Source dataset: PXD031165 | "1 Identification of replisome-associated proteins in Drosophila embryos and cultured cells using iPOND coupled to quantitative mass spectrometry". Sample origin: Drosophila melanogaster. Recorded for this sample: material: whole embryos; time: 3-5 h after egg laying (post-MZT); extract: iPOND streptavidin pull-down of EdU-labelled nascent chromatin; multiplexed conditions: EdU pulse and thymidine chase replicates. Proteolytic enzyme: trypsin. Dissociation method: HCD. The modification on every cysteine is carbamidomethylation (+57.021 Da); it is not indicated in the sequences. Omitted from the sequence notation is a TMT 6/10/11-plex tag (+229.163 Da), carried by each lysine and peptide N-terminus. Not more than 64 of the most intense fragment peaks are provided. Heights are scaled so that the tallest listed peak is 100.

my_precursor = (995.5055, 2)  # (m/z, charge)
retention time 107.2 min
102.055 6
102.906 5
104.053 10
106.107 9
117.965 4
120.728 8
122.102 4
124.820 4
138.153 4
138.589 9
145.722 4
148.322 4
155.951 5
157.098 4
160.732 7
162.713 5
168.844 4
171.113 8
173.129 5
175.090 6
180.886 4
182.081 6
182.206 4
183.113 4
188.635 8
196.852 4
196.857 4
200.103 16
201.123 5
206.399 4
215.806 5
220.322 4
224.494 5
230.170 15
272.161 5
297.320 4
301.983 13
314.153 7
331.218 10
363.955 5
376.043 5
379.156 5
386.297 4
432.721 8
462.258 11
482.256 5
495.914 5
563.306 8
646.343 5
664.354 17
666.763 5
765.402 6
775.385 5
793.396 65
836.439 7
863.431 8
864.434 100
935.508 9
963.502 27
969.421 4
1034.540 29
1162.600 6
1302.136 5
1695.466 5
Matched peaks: 182.081 y1 +Y, 331.218 b1 +T, 462.258 b2 +M, 563.306 b3 +T, 664.354 b4 +T, 793.396 b5 +E, 864.434 b6 +A, 963.502 b7 +V, 1034.540 b8 +A, 1162.600 b9 +Q, 646.343 b4-H2O, 775.385 b5-H2O, 765.402 a5, 836.439 a6, 935.508 a7, 171.113 AV internal, 173.129 LS-CO internal, 183.113 LS-H2O internal, 200.103 AQ internal, 201.123 LS internal, 272.161 SIA internal, 102.055 imm. E, 104.053 imm. M, 230.170 tag ion
Proposed peptide: TMTTEAVAQMLSIAMY
Probability correct: 90%
Theoretical neutral mass: 1988.9824 Da | Mass error: +7.1 ppm | Matched intensity: 64% | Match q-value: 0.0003 | Protein match: Proteasome subunit beta type-1 (Prosbeta6, P40304) | Position in protein: 102-117 | Species: Drosophila melanogaster | Observed mass: 1988.996 Da | Termini: one end was not made by the enzyme | Stretches of unproven order: M10-M15